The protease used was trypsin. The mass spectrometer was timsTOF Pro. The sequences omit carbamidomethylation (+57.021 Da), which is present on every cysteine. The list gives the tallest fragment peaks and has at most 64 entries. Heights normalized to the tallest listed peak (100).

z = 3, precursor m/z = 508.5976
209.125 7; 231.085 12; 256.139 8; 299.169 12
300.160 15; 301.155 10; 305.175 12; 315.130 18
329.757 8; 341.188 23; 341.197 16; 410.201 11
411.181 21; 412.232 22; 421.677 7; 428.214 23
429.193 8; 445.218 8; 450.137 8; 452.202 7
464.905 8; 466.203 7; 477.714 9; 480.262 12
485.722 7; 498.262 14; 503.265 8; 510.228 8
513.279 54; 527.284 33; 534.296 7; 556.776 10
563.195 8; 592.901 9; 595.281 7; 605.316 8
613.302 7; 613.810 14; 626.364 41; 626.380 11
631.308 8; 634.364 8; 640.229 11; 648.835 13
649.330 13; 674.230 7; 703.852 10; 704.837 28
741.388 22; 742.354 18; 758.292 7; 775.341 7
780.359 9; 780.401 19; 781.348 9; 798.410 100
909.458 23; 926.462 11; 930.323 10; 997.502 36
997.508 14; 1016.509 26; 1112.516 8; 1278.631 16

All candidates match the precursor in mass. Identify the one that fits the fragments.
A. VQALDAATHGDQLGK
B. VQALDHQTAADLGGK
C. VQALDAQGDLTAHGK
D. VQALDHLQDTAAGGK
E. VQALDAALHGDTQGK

Candidate C. Count the b and y ions that match: 9 for A, 7 for B, 14 for C, 7 for D and 10 for E.

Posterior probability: 99%
Matched peaks: 299.169: b3 | 305.175: y6-NH3++ | 315.130: internal DAQ | 341.197: y3 | 412.232: y4 | 428.214: internal QALD | 513.279: y5 | 527.284: b5 | 556.776: y11++ | 613.302: y12++ | 626.364: y6 | 648.835: y13++ | 703.852: y14-H2O++ | 741.388: y7 | 780.401: y8-H2O | 798.410: y8 | 909.458: y9-NH3 | 926.462: y9 | 997.508: y10 | 1112.516: y11 | 1278.631: y13-H2O